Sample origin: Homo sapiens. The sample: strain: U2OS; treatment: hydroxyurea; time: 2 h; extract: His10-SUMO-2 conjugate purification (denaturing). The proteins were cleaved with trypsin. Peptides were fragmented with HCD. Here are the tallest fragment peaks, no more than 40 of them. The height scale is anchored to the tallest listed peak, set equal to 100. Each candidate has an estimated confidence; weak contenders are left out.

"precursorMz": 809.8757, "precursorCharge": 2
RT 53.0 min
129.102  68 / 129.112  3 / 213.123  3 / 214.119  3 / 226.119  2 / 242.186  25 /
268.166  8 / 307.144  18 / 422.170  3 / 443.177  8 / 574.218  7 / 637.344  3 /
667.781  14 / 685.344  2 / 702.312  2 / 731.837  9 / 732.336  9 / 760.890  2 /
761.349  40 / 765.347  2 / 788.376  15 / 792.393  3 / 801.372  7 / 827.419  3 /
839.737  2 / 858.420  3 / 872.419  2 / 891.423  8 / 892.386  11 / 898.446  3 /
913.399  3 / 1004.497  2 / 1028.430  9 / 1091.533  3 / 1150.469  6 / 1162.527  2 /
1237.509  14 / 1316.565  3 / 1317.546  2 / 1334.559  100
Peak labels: 307.144 [y2] | 422.170 [y3] | 761.349 [y6] | 892.386 [y7] | 1150.469 [y9] | 1237.509 [y10] | 1334.559 [y11] | 667.781 [y11++] | 731.837 [y12++] | 1316.565 [y11-H2O] | 1317.546 [y11-NH3] | 268.166 [b2-NH3] | 129.102 [a1] | 801.372 [parent-NH3++] | 443.177 [internal PSEE] | 574.218 [internal PSEEM] | 732.336 [y12++ M+1]
Candidate: (+43.01)-LKPSEEMPLEDC(+57.02)K 0.99
Modifications: carbamylation on the N-terminus and carbamidomethylation on C12; Chemical formula: C67H111N17O25S2; Theoretical neutral mass: 1617.7378 Da; Matched intensity: 76%; Bond coverage: 8 of 12; Protein match: Zinc finger protein 445 (ZNF445, P59923); Location: 944-956; Taxon: Homo sapiens; Observed mass: 1617.737 Da; Order not shown by the fragments: P8-E10, C12-K13